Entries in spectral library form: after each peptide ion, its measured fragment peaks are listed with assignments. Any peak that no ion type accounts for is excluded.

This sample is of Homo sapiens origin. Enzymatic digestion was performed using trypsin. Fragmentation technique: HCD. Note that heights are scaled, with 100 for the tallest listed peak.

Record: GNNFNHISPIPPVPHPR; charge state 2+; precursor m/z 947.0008
110.072 16 [immonium H]
120.081 7 [immonium F]
158.093 4 [y1-NH3]
172.072 6 [b2]
175.120 8 [y1]
223.156 5 [internal-HI-CO]
235.121 3 [internal-PH]
251.152 5 [internal-HI]
252.111 6 [internal-NH]
255.146 4 [y2-NH3]
272.174 12 [y2]
286.117 5 [b3]
365.195 4 [internal-NHI]
405.190 4 [a4]
433.187 4 [b4]
489.258 4 [y4-NH3]
506.286 27 [y4]
656.293 22 [a6]
667.261 11 [b6-NH3]
684.289 31 [b6]
702.410 7 [y6]
769.378 16 [a7]
780.347 10 [b7-NH3]
782.436 10 [y7-NH3]
797.375 26 [b7]
799.462 83 [y7]
867.379 8 [b8-NH3]
884.408 15 [b8]
938.492 6 [parent-NH3^2]
981.468 4 [b9]
992.572 3 [y9-NH3]
1009.599 54 [y9]
1077.523 4 [b10-NH3]
1079.608 4 [y10-NH3]
1094.546 13 [b10]
1096.631 100 [y10]
1192.687 3 [y11-NH3]
1209.716 34 [y11]
1346.776 9 [y12]
1460.822 5 [y13]
Match confidence: 99%

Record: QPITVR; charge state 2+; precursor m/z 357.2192
158.092 3 [y1-NH3]
173.128 3 [internal-TV-CO]
175.119 22 [y1]
187.144 2 [internal-IT-CO]
197.129 2 [internal-IT-H2O]
201.123 2 [internal-TV]
208.108 20 [b2-H2O]
209.092 21 [b2-NH3]
215.139 2 [internal-IT]
244.663 2 [y4^2]
257.160 2 [y2-NH3]
274.187 15 [y2]
293.190 3 [y5^2]
348.213 100 [parent-H2O^2]
375.235 64 [y3]
422.240 4 [b4-H2O]
423.228 2 [b4-NH3]
470.308 3 [y4-H2O]
471.295 2 [y4-NH3]
488.319 51 [y4]
521.308 2 [b5-H2O]
585.374 4 [y5]
Match confidence: 99%

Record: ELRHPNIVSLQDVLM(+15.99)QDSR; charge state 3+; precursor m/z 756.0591
101.071 20 [immonium Q]
102.055 18 [a1]
110.071 41 [immonium H]
175.119 39 [y1]
215.139 16 [a2]
260.138 40 [b4-NH3^2]
262.151 54 [y2]
365.191 25 [b6-H2O^2]
374.198 100 [b6^2]
399.234 17 [b3]
421.735 26 [b7-H2O^2]
430.739 82 [b7^2]
480.273 41 [b8^2]
505.234 16 [y4]
514.784 55 [b9-H2O^2]
523.788 28 [b9^2]
536.294 33 [b4]
652.270 34 [y5]
701.359 28 [y6-CH4SO]
701.876 32 [b12^2]
747.376 18 [b6]
751.390 21 [y13-H2O^2]
765.356 33 [y6]
864.415 22 [y7]
915.446 26 [y8-CH4SO]
959.527 22 [b8]
979.452 44 [y8]
1090.468 15 [y9-NH3]
1107.512 30 [y9]
1307.605 21 [y11]
Match confidence: 99%